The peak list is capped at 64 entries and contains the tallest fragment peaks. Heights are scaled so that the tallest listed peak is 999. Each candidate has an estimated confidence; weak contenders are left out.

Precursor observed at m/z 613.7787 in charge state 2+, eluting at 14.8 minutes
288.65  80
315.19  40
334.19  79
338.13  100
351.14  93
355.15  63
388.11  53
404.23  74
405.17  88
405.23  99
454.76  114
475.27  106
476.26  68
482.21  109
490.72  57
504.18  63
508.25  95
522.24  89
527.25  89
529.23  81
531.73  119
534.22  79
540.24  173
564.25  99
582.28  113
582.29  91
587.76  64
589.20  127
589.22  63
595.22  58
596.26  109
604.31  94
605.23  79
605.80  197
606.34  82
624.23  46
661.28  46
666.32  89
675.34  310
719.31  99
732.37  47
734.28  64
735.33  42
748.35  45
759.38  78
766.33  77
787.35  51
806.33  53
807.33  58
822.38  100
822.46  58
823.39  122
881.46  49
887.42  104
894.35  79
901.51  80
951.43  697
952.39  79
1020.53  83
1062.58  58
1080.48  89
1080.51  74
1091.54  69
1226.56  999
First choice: FQEM(ox)AEAAWK
Confidence: 99%
Modified residues: oxidation on M4; Calculated monoisotopic mass: 1225.5438 Da; Share of listed intensity explained: 44%; Precursor neutral mass: 1225.543 Da
Fragment annotation:
288.65  80 <?>
315.19  40 <?>
334.19  79 <?>
338.13  100 <?>
351.14  93 <?>
355.15  63 <?>
388.11  53 <?>
404.23  74 <y3>
405.17  88 <b3>
405.23  99 <?>
454.76  114 <?>
475.27  106 <y4>
476.26  68 <?>
482.21  109 <?>
490.72  57 <?>
504.18  63 <?>
508.25  95 <y9-CH4SO^2>
522.24  89 <?>
527.25  89 <?>
529.23  81 <?>
531.73  119 <y9-NH3^2>
534.22  79 <?>
540.24  173 <y9^2>
564.25  99 <?>
582.28  113 <?>
582.29  91 <?>
587.76  64 <?>
589.20  127 <?>
589.22  63 <?>
595.22  58 <?>
596.26  109 <?>
604.31  94 <y5>
605.23  79 <b5-H2O>
605.80  197 <?>
606.34  82 <?>
624.23  46 <?>
661.28  46 <?>
666.32  89 <?>
675.34  310 <y6>
719.31  99 <?>
732.37  47 <?>
734.28  64 <b6-H2O>
735.33  42 <?>
748.35  45 <?>
759.38  78 <?>
766.33  77 <?>
787.35  51 <?>
806.33  53 <?>
807.33  58 <?>
822.38  100 <y7>
822.46  58 <?>
823.39  122 <?>
881.46  49 <?>
887.42  104 <?>
894.35  79 <b8>
901.51  80 <?>
951.43  697 <y8>
952.39  79 <?>
1020.53  83 <?>
1062.58  58 <?>
1080.48  89 <?>
1080.51  74 <?>
1091.54  69 <?>
1226.56  999 <precursor>

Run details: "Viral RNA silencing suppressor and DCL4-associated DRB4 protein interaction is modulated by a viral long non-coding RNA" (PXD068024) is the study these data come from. The sample under study is from Nicotiana benthamiana. Sample conditions: material: leaf; treatment: TurboID-EYFP-p14 (bait); extract: streptavidin enrichment of biotinylated proteins; dose: 200 µM biotin; time: 40 h post-infiltration plus 6 h biotin; method: timsTOF Pro 2, DDA. Protease used: trypsin.